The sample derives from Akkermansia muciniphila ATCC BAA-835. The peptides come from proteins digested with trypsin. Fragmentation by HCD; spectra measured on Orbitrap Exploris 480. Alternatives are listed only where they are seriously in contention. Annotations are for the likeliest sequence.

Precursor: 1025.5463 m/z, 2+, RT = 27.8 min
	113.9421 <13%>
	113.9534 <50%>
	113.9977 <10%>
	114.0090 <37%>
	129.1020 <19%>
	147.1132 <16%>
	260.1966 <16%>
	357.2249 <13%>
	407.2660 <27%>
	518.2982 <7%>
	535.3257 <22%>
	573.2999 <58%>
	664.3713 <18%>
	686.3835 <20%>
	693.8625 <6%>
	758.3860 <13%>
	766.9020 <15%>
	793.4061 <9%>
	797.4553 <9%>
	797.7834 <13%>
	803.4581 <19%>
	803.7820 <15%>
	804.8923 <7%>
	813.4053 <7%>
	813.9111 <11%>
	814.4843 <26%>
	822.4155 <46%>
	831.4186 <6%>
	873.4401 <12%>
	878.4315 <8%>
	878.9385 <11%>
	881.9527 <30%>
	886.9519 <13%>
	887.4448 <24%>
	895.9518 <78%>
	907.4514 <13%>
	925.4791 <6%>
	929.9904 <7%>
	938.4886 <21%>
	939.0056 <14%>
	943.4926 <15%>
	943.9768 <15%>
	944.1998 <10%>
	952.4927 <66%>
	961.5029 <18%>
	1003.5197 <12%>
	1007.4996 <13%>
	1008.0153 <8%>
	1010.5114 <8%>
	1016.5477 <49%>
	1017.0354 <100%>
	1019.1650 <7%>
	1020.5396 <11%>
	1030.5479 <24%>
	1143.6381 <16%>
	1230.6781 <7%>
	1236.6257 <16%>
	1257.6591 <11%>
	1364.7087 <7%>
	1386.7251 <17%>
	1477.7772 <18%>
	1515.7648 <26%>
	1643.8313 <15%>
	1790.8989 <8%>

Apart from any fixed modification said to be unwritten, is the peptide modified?
No, none.

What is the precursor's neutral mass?
Result 2049.078 Da; calc: (m/z − 1.00728) × 2.

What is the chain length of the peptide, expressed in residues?
Its length is 17 residues.

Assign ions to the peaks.
129.1020 → y1-18
147.1132 → y1
260.1966 → y2
357.2249 → b3
407.2660 → y3
518.2982 → y4-17
535.3257 → y4
573.2999 → b5
664.3713 → y5
686.3835 → b6
693.8625 → b12(2+)
758.3860 → b13(2+)
793.4061 → y6
797.4553 → b7-17
813.4053 → b14-18(2+)
813.9111 → b14-17(2+)
814.4843 → b7
822.4155 → b14(2+)
886.9519 → b15-18(2+)
887.4448 → b15-17(2+)
895.9518 → b15(2+)
907.4514 → y7
925.4791 → y15(2+)
943.4926 → b16-18(2+)
943.9768 → b16-17(2+)
952.4927 → b16(2+)
1003.5197 → y8-17
1016.5477 → prec-18(2+)
1017.0354 → prec-17(2+)
1020.5396 → y8
1030.5479 → b9
1143.6381 → b10
1236.6257 → y10
1364.7087 → y11
1386.7251 → b12
1477.7772 → y12
1515.7648 → b13
1643.8313 → b14
1790.8989 → b15

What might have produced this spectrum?
SLRTDLKSELNEEQFIK (99%)

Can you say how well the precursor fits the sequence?
Error +1.9 ppm vs. calculated m/z 1025.5444.